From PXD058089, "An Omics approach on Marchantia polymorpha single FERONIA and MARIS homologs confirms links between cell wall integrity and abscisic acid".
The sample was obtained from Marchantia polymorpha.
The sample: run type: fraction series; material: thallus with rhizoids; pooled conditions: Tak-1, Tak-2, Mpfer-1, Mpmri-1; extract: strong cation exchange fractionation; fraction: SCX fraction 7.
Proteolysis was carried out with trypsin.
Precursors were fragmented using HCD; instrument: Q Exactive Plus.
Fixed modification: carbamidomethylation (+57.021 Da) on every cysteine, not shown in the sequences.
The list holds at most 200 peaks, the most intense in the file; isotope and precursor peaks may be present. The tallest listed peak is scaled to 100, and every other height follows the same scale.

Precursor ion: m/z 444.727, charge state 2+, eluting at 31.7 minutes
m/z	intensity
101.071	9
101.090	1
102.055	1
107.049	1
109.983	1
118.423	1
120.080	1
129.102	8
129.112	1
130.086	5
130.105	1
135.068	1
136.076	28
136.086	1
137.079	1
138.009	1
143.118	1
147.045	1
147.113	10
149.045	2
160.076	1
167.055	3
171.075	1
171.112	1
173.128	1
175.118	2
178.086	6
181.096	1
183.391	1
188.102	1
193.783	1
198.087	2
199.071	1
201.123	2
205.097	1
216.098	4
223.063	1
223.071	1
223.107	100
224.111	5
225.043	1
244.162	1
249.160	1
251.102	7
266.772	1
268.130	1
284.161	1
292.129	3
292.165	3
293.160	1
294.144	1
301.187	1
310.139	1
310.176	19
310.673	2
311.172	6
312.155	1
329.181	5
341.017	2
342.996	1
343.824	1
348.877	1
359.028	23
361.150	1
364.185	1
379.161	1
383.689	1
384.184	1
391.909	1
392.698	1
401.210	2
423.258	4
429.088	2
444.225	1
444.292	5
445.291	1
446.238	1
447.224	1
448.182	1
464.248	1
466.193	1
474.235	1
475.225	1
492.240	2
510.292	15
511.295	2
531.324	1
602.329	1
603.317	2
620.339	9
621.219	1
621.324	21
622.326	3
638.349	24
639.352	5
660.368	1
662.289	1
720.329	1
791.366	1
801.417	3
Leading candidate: SYQSIYK
Estimated confidence: 0.99
Lower-ranked matches: n/a
PTMs: none; Elemental formula: C41H61N9O13; Calculated mass: 887.4389 Da; From protein: GrpE protein homolog (AXG93_2772s1130, A0A176WGI7); Location: 210-216; Species: Marchantia polymorpha; Order taken from the database: none
Assignments:
223.107 a2
136.076 immonium Y
638.349 y5
621.324 y5-NH3
310.176 y2
510.292 y4
147.113 y1
101.071 immonium Q
620.339 y5-H2O
129.102 y1-H2O
251.102 b2
311.172 internal-QSI-H2O
224.111 a2 M+1
329.181 internal-QSI
639.352 y5 M+1
130.086 y1-NH3
216.098 internal-QS
423.258 y3
292.165 y2-H2O
622.326 y5-NH3 M+1
801.417 y6
292.129 internal-YQ
198.087 internal-QS-H2O
310.673 y5-H2O^2+
511.295 y4 M+1
201.123 internal-SI
401.210 y6^2+
379.161 b3
173.128 internal-SI-CO
137.079 immonium Y M+1
448.182 b4-H2O
361.150 b3-H2O
466.193 b4
392.698 y6-NH3^2+
188.102 internal-QS-CO
130.105 y1-H2O M+1
364.185 internal-SIY